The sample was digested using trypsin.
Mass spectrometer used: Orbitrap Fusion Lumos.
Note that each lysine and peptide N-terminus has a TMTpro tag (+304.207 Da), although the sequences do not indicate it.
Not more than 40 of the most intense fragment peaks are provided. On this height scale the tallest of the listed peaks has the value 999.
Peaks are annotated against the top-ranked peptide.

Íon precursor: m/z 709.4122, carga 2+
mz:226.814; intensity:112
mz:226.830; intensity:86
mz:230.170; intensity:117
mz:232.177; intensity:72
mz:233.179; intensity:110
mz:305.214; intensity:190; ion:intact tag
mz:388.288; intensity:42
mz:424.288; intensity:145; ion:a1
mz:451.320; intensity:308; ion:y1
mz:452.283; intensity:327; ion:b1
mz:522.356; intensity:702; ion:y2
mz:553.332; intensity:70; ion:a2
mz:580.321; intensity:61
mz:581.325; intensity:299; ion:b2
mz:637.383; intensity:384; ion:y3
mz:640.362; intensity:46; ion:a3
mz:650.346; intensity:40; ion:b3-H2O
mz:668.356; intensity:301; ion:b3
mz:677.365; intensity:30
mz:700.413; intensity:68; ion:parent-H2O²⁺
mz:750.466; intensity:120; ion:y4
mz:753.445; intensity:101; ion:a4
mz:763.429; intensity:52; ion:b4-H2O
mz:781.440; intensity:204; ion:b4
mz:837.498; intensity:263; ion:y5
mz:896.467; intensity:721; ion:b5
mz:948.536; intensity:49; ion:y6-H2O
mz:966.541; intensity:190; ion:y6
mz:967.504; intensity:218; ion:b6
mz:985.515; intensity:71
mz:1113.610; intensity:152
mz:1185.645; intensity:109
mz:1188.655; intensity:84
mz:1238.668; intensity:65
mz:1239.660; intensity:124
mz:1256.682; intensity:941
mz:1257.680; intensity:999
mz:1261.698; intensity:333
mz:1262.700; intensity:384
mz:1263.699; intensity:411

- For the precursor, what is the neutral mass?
  Neutral mass = 2 × (m/z − 1.00728) = 1416.810 Da.

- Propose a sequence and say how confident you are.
  FESIDAK 99%

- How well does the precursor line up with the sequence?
  The m/z calculates to 709.4128, so the error is -0.8 ppm.